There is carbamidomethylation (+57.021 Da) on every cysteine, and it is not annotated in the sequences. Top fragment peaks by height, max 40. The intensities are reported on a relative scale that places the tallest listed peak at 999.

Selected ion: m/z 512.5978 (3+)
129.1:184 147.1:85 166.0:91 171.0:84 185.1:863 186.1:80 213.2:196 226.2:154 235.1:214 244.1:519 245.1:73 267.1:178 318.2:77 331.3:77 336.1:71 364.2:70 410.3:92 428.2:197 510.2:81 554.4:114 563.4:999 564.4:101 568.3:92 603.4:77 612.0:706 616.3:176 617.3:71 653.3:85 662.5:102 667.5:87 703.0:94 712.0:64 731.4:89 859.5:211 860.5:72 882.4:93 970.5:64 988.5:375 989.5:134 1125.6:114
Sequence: IVTPHEQN(deam)TSPSPK (confidence 90%); alternatively IVTPHEQ(deam)NTSPSPK (confidence 5%)
PTMs: deamidation on N8
Chemical formula: C66H106N18O24
Error: +5.7 ppm
Explained intensity: 79%
Bonds covered: 12 of 13
Protein: Sodium/potassium-transporting ATPase subunit alpha (ATP1A4, A0A344X2S4)
Protein positions: 9-22
Organism: Sus scrofa
Precursor neutral mass: 1534.772 Da
Order taken from the database: T9-S10
Annotated peaks for the first candidate: 129.1 y1-18 | 147.1 y1 | 185.1 a2 | 213.2 b2 | 226.2 y2-18 | 244.1 y2 | 331.3 y3 | 410.3 y4-18 | 428.2 y4 | 554.4 y10-18^2 | 563.4 y10^2 | 612.0 y11^2 | 616.3 y6 | 617.3 y6 iso1 | 662.5 y12^2 | 703.0 y13-18^2 | 712.0 y13^2 | 731.4 y7 | 859.5 y8 | 860.5 y8 iso1 | 970.5 y9-18 | 988.5 y9 | 989.5 y9 iso1 | 1125.6 y10

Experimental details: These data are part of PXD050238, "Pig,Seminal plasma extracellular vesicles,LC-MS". Biological source: Sus scrofa domesticus. Conditions of this sample: strain: Yorkshire; material: seminal plasma extracellular vesicles; extract: ultracentrifugation-isolated vesicles, urea lysis, FASP trypsin digest. The peptides come from proteins digested with trypsin. Fragmentation was carried out by HCD, with Orbitrap Fusion as the instrument. Expect fragment mass errors of up to 0.5 m/z.